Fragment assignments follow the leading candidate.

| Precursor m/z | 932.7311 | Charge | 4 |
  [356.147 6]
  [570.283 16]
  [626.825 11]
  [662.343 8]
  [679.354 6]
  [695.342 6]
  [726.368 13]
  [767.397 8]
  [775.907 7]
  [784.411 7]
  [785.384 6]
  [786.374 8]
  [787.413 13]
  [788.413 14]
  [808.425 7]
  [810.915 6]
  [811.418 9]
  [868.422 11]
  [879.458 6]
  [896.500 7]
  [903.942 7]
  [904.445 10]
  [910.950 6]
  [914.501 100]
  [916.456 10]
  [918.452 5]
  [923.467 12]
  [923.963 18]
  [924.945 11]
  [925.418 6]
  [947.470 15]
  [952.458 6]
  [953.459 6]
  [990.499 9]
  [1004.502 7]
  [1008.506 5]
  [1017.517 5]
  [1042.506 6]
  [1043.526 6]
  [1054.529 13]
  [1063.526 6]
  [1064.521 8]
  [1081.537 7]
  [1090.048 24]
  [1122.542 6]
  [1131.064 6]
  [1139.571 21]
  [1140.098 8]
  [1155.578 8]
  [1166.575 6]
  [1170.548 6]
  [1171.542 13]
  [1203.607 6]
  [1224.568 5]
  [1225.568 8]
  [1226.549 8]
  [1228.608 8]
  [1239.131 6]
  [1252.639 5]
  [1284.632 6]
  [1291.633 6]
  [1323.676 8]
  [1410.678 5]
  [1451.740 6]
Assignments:
695.342 → y6
808.425 → y7
810.915 → y15^2+
784.411 → b7
1139.571 → b10
570.283 → b10^2+
1252.639 → b11
626.825 → b11^2+
1323.676 → b12
662.343 → b12^2+
1451.740 → b13
726.368 → b13^2+
775.907 → b14^2+
811.418 → b15^2+
1054.529 → b20^2+
879.458 → b25^3+
767.397 → b7-17
1122.542 → b10-17
356.147 → internal-PEE
Proposed peptide: [Acetyl]-QSKPVTTPEEIAQVATISANGDKDIGNIISDAM[Oxidation]KK
Probability: 0.30
Other contenders: -

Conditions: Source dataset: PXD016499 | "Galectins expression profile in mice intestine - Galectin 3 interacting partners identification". Derived from Mus musculus. Recorded for this sample: strain: C57BL/6; material: jejunum enterocytes. The digest was prepared with trypsin. Frag. method: HCD.